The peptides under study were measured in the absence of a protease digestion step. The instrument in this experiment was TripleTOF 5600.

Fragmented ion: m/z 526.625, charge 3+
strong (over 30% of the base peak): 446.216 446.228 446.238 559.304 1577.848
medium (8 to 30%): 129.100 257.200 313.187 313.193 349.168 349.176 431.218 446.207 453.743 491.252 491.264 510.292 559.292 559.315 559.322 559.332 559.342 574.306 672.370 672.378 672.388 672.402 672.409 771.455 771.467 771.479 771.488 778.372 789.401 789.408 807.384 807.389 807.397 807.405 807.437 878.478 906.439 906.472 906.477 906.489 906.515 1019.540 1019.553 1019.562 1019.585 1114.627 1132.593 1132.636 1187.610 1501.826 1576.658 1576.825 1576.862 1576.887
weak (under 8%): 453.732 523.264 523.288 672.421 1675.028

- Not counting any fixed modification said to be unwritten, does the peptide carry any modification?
  No modification to report.

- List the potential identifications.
  GKYAATSQVLLPSKD
Assignment confidence: 99%

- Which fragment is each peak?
  PSK internal at 313.187 | y3 at 349.168 | b3 at 349.176 | y4 at 446.228 | b9++ at 453.743 | b5 at 491.264 | b10++ at 510.292 | y5 at 559.304 | b6-H2O at 574.306 | y6 at 672.388 | y7 at 771.467 | b8-H2O at 789.401 | b8 at 807.397 | a9 at 878.478 | b9 at 906.472 | b10 at 1019.553 | b11-H2O at 1114.627 | b11 at 1132.636 | prec at 1577.848

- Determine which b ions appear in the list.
  b3, b5, b8, b9, b10 and b11.

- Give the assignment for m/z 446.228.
  The peak at m/z 446.228 comes from y4, that is, the last 4 residues (PSKD), charge 1+.

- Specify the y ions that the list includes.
  y3, y4, y5, y6 and y7.